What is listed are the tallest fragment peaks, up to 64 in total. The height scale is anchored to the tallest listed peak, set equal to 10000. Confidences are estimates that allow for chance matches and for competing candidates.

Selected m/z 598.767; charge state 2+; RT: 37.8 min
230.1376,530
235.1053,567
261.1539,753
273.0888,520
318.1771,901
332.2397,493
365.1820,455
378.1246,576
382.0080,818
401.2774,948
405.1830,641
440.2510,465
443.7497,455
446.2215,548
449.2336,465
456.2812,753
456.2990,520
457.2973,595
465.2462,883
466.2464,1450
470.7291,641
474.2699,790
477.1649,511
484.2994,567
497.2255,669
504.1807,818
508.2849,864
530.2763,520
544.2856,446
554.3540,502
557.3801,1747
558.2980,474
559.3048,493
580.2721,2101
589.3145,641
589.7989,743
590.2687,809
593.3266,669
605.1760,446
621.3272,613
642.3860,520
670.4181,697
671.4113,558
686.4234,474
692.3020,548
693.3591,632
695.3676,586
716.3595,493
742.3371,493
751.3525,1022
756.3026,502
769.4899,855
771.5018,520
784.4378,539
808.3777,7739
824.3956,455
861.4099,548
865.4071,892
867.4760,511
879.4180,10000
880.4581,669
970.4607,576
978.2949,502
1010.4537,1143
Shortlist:
- N[Deamidated]AMADLDFGGGK (confidence 95%)
Molecular formula: C50H77N13O19S
Monoisotopic mass: 1195.5179 Da
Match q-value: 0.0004
From protein: Glutamate dehydrogenase/leucine dehydrogenase (CCNA_02164, A0A0H3CBC2)
Residues whose order the peaks leave open: N1-A2, G10-K12
Peaks accounted for: 261.1539 [y3] | 318.1771 [y4] | 465.2462 [y5] | 580.2721 [y6] | 693.3591 [y7] | 808.3777 [y8] | 879.4180 [y9] | 1010.4537 [y10] | 504.1807 [b5] | 861.4099 [y9-H2O] | 497.2255 [y10-NH3^2]

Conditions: Species sampled: Caulobacter vibrioides NA1000. Sample details: strain: NA1000; medium: PYE. Cleaved with trypsin. Recorded on timsTOF Pro.